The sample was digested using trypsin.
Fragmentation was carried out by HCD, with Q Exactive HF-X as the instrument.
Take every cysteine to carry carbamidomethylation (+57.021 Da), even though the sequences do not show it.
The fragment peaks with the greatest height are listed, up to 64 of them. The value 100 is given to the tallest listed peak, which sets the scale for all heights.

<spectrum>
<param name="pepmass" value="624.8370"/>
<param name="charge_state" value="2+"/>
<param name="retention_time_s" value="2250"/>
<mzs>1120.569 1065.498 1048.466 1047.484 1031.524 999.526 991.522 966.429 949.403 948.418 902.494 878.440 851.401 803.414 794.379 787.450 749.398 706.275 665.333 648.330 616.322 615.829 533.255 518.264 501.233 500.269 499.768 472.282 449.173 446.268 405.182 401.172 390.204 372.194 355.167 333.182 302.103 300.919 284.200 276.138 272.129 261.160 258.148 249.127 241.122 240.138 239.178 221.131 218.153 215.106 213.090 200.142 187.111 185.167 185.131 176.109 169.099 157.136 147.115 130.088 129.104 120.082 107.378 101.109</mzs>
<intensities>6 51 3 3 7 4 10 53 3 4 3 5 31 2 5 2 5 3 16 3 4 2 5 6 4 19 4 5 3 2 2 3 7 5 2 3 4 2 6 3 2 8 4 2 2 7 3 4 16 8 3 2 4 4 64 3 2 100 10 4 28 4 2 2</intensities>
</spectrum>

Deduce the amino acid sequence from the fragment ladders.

Precursor: m/z 624.8370; charge: 2+; neutral mass: 1247.659 Da.

y series read C-terminus first; origin at water plus a proton (19.018):
y1 147.115: +128.097 = K
y2 218.153: +71.038 = A
y3 333.182: +115.029 = D
y4 446.268: +113.086 = L/I
y 749.398: +303.130 = a gap that may be M(+15.99) + R (this step gives no order)
y 878.440: +129.042 = E
y 991.522: +113.082 = L/I
y 1120.569: +129.047 = E
Final y -> MH+: 128.10 = K

b ions in order from the N-terminus, measured from a proton (1.007):
b2 258.148: +257.141 = a gap that may be E + K, or R + T (this step gives no order)
b 803.414: +545.266 = residues left unassigned
b 1031.524: +228.110 = a gap that may be D + L/I, or E + V, or M + P (this step gives no order)
The whole peptide (MH+ - H2O) lies 199.13 above the last b ion, matching a gap that may be A + K (this step gives no order)

So far the sequence reads KELE(303.130 Da)LDAK, with masses in place of the unread parts. L = Leu or Ile.

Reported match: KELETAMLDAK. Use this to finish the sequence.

303.130 = TAM (calculated 303.125)
Total: 1247.643 Da calculated, 1247.659 Da from the precursor.

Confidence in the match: 99%
Ion assignments: y1 147.12 | y2 218.15 | y3 333.18 | y4 446.27 | y7 749.40 | y8 878.44 | y9 991.52 | y10 1120.57 | b2 258.15 | b7 803.41 | b9 1031.52 | y1-18 129.10 | y1-17 130.09 | y2-18 200.14 | b2-18 240.14 | b2-17 241.12 | a1 101.11 | p-18(2+) 615.83 | p-17(2+) 616.32
Probable second peptide in the scan: AIVDGEFQENK, 2+, precursor 625.31. Ions: b2 185.13 | y2 261.16 | b3 284.20 | y3 390.20 | y4 518.26 | y5 665.33 | y6 794.38 | y7 851.40 | y8 966.43 | y9 1065.50